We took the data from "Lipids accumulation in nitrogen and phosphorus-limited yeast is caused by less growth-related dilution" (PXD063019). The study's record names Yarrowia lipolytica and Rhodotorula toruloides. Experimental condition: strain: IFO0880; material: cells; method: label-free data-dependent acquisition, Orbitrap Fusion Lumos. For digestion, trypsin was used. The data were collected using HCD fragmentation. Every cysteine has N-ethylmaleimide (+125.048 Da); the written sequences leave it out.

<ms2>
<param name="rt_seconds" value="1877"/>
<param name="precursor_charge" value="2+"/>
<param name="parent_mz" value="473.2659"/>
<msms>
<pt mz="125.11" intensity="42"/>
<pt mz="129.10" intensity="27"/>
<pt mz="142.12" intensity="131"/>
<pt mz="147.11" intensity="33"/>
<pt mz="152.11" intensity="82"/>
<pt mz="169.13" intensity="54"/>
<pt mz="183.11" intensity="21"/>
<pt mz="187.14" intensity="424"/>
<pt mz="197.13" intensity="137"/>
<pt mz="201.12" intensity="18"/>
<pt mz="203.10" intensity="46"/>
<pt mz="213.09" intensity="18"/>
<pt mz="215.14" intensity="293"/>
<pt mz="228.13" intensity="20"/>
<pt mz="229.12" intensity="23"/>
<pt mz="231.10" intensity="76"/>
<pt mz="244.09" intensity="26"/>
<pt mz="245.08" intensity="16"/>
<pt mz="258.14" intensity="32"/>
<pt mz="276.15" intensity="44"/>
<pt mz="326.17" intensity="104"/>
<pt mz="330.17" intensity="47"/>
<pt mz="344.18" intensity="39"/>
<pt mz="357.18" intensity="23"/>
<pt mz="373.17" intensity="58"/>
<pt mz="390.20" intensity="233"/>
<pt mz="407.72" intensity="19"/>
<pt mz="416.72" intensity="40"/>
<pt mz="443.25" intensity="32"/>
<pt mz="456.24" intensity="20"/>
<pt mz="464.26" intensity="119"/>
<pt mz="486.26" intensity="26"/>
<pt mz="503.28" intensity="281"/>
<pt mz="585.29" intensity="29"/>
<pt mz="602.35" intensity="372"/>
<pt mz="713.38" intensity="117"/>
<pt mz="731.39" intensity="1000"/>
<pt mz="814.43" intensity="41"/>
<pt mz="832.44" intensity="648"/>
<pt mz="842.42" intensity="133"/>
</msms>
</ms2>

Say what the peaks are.
731.39 [y6]; 832.44 [y7]; 187.14 [a2]; 602.35 [y5]; 215.14 [b2]; 503.28 [y4]; 390.20 [y3]; 197.13 [b2-H2O]; 464.26 [parent-H2O 2+]; 713.38 [y6-H2O]; 326.17 [b3-H2O]; 231.10 [int. TE]; 373.17 [y3-NH3]; 330.17 [int. TEV]; 203.10 [int. TE-CO]; 276.15 [y2]; 814.43 [y7-H2O]; 416.72 [y7 2+]; 344.18 [b3]; 147.11 [y1]; 258.14 [y2-H2O]; 443.25 [b4]; 129.10 [y1-H2O]; 244.09 [int. NE]; 486.26 [y4-NH3]; 357.18 [int. INE]; 229.12 [int. EV]; 228.13 [int. IN]; 456.24 [int. EVIN]; 407.72 [y7-H2O 2+]; 213.09 [int. TE-H2O]; 201.12 [int. EV-CO]

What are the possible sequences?
LTEVINEK - 99%

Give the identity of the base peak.
The ion y6 accounts for m/z 731.39: the last 6 residues (EVINEK), charge 1+.

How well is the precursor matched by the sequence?
A theoretical m/z of 473.2662 puts the error at -0.6 ppm.

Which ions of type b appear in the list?
b2, b3 and b4.